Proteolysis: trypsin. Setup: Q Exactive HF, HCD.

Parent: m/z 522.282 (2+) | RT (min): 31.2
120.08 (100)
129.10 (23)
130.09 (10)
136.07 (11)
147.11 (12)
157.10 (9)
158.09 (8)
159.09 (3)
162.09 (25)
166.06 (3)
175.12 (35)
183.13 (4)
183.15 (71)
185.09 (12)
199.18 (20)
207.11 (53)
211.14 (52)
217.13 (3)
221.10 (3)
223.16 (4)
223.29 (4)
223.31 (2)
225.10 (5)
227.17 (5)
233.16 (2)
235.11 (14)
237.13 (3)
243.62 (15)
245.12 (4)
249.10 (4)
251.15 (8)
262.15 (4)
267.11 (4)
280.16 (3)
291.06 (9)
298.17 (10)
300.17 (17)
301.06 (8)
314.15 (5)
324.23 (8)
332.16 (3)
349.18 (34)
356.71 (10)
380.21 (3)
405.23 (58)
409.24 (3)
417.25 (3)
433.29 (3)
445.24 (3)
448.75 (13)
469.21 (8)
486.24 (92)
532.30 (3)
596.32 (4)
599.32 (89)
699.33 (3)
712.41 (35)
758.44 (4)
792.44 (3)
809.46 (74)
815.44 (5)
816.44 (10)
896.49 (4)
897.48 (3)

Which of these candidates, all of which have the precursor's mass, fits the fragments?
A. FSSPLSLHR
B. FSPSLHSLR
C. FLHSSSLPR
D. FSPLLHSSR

Answer: D
The number of matched b and y ions is 6 for A, 9 for B, 4 for C and 16 for D.

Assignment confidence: high
Fragment annotation: 120.08 [F immonium], 157.10 [int SP-CO], 158.09 [y1-NH3+], 175.12 [y1+], 183.15 [int PL-CO], 185.09 [int SP], 199.18 [int LL-CO], 207.11 [a2+], 211.14 [int PL], 223.16 [int LH-CO], 225.10 [int HS], 227.17 [int LL], 235.11 [b2+], 243.62 [y4++], 245.12 [y2-NH3+], 251.15 [int LH], 262.15 [y2+], 280.16 [int SPL-H2O], 298.17 [int SPL], 300.17 [y5++], 314.15 [b3-H2O+], 324.23 [int PLL], 332.16 [b3+], 349.18 [y3+], 356.71 [y6++], 405.23 [y7++], 417.25 [a4+], 445.24 [b4+], 448.75 [y8++], 469.21 [y4-NH3+], 486.24 [y4+], 599.32 [y5+], 712.41 [y6+], 792.44 [y7-NH3+], 809.46 [y7+], 896.49 [y8+]